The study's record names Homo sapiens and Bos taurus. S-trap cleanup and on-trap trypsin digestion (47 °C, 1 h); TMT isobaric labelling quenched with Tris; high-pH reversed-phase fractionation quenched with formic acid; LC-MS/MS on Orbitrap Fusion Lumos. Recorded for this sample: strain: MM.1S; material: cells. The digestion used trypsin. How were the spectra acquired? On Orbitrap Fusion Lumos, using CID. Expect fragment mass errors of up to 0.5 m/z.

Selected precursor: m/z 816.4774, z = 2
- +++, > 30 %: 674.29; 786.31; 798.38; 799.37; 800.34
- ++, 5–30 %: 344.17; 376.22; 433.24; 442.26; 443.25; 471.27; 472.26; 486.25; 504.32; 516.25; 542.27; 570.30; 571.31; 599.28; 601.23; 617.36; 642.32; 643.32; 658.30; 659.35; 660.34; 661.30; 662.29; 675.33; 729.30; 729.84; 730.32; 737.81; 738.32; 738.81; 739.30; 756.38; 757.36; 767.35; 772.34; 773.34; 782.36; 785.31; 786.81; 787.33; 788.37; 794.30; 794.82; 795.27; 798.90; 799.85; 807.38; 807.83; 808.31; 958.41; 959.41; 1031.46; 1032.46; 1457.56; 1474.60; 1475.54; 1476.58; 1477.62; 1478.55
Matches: {"(tmt)-NQEK(tmt)PSTLTR": "90%"}
Modified residues: a TMT 6/10/11-plex tag on the N-terminus and a TMT 6/10/11-plex tag on K4 | Formula: C64[13C]8H124N18[15N]2O22 | Explained intensity: 15% | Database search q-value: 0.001 | Protein match: Ceramide synthase 6 (CERS6, Q6ZMG9) | Position in protein: 122-131 | Species: Homo sapiens | Neutral mass: 1630.940 Da | Order not fixed by the main ion series: Q2-E3, P5-T9
Labelled peaks: b1 at 344.17; y7++ at 516.25; b3 at 601.23; y6 at 674.29; y6 M+1 at 675.33; p-H2O++ at 807.38; b4 at 958.41; b4 M+1 at 959.41; y7 at 1031.46; y7 M+1 at 1032.46; b9 at 1457.56